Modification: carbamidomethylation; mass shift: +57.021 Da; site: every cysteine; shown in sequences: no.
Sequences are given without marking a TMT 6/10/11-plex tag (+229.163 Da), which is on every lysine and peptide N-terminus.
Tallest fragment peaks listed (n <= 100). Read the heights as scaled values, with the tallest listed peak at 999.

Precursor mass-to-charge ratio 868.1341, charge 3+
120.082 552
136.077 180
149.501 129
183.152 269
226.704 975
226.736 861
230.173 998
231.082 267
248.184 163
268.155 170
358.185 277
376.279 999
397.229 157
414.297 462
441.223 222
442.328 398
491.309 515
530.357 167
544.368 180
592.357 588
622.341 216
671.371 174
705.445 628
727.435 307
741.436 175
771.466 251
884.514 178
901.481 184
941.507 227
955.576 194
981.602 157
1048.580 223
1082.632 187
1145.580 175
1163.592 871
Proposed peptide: ALPSESSFDPLM[Oxidation]TLYLTDK [0.99]
PTMs: oxidation on M12
Mass error: +5.8 ppm
Bond coverage: 11 of 18
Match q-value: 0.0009
Source protein: Dihydroorotase, mitochondrial (PYR4, O04904)
Location: 93-111
Assignments:
| m/z | ion |
|---|---|
| 376.279 | y1 |
| 491.309 | y2 |
| 592.357 | y3 |
| 705.445 | y4 |
| 981.602 | y6 |
| 1082.632 | y7 |
| 414.297 | b2 |
| 727.435 | b5 |
| 901.481 | b7 |
| 1048.580 | b8 |
| 1163.592 | b9 |
| 1145.580 | b9-H2O |
| 358.185 | int(PLM[Oxidation]) |
| 120.082 | immonium F |
| 136.077 | immonium Y |
| 230.173 | whole tag |

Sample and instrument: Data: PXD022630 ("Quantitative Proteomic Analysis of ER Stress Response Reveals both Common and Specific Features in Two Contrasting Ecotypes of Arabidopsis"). Sampled organism(s): Arabidopsis thaliana. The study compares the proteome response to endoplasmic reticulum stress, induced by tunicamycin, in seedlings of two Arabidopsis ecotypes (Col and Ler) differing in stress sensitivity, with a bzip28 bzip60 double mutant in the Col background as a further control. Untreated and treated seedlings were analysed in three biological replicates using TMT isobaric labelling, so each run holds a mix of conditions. Proteins were digested with trypsin. Acquisition: HCD on Q Exactive.